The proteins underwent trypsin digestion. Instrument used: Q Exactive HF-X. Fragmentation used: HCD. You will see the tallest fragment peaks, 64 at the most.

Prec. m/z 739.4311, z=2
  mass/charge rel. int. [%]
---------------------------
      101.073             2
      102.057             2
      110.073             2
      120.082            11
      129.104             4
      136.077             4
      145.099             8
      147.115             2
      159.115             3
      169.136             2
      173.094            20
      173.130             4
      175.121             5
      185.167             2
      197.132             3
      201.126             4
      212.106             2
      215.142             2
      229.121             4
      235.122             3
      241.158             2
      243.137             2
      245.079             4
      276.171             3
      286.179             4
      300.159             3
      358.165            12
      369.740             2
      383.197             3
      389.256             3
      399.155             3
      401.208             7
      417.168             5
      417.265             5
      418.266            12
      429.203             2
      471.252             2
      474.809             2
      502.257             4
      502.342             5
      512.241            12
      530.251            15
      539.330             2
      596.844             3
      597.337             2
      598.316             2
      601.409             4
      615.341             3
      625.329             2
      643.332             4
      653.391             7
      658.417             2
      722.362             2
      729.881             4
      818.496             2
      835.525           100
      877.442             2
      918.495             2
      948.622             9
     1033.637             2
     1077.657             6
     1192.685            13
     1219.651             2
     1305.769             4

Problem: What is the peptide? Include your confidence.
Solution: TALDEIPHVILTR
Reliability: confident, 99%
Not ruled out: none close

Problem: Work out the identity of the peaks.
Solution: y7 (835.525), b2 (173.094), b5 (530.251), y10 (1192.685), y7^2 (418.266), internal LDE (358.165), b5-H2O (512.241), y8 (948.622), a2 (145.099), b4 (401.208), y11^2 (653.391), y9 (1077.657), y4 (502.342), y1 (175.121), internal DE (245.079), b3 (286.179), b6 (643.332), a5 (502.257), y11 (1305.769), internal LD-CO (201.126), internal LD (229.121), y5 (601.409), y3 (389.256), a6 (615.341), y2 (276.171), b4-H2O (383.197), internal PH (235.122), internal ALD (300.159), internal LT-H2O (197.132), y10^2 (596.844), internal ALDE (429.203), y6^2 (369.740), internal LT (215.142), b6-H2O (625.329), y7-NH3 (818.496), immonium E (102.057), immonium H (110.073), y9^2 (539.330), internal LDEI (471.252), b8 (877.442), y8^2 (474.809), internal EI (243.137)

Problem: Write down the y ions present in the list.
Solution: y1, y2, y3, y4, y5, y6, y7, y8, y9, y10 and y11.

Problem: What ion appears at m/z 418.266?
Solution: At m/z 418.266: y7^2, corresponding to the last 7 residues (PHVILTR), charge 2+.

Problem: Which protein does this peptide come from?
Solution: D-3-phosphoglycerate dehydrogenase (KII88_03670, A0AB35FYQ2, Leuconostoc gelidum), residues 373 to 385.